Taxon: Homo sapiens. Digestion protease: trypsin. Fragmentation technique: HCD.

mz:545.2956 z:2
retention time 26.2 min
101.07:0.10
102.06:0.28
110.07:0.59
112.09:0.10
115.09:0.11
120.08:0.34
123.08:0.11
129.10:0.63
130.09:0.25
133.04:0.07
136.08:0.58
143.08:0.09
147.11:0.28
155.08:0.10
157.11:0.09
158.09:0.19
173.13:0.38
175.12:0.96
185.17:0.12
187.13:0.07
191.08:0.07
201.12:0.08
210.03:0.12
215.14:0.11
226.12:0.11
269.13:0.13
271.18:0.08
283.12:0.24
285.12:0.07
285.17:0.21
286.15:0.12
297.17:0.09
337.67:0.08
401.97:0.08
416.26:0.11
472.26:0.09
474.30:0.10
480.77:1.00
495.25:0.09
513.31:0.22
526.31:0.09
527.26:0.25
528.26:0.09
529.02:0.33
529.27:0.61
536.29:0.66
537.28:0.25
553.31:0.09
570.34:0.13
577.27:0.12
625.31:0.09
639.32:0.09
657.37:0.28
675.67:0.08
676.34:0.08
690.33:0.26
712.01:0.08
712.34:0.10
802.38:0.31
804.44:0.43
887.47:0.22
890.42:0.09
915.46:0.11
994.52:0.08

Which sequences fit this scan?
ERFSGPQLR (prob. 0.99)

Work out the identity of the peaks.
imm. Q	101.07
a1	102.06
imm. R-NH3	112.09
imm. F	120.08
GP internal	155.08
y1-H2O	157.11
y1-NH3	158.09
y1	175.12
PQ internal	226.12
b2-NH3	269.13
y2-NH3	271.18
b2	286.15
b6++	337.67
y3	416.26
y8-NH3++	472.26
y8++	480.77
y4	513.31
p-H2O++	536.29
y5-NH3	553.31
y5	570.34
b5	577.27
y6	657.37
b7	802.38
y7	804.44
a8	887.47
b8	915.46

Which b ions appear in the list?
b2, b5, b6, b7 and b8.

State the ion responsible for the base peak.
The peak at m/z 480.77 is assigned to y8++, which represents the last 8 residues (RFSGPQLR), charge 2+.

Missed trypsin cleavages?
Missed cleavage count: 1; located after R2.